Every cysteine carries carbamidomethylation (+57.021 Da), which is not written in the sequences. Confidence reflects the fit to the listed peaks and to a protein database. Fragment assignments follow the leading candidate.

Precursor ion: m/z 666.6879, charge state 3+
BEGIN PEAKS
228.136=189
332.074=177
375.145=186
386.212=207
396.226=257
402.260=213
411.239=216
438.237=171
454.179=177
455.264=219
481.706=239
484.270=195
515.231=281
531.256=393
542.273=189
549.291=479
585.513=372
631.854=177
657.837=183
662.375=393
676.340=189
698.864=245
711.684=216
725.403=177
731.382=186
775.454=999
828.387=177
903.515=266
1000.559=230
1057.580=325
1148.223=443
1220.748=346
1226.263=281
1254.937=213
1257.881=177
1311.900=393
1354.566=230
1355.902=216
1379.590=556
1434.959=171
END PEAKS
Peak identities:
y5: 549.291
y6: 662.375
y7: 775.454
y8: 903.515
y9: 1000.559
y10: 1057.580
b5: 531.256
b8: 828.387
y14-H2O++: 725.403
int(LGPQ): 396.226
Sequences that fit:
  TAINMPAELGPQIITAETK: highly likely
PTMs: none
Formula: C87H148N22O29S
Error: -4.2 ppm
Matched intensity: 34%
Bonds covered: 8 of 18
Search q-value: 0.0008
Neutral mass: 1997.042 Da

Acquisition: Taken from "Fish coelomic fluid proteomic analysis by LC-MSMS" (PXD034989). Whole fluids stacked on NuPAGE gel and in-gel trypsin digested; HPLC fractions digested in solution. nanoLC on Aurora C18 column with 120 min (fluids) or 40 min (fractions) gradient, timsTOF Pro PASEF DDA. Protease for the digest: trypsin. Mass spectrometer used: timsTOF Pro.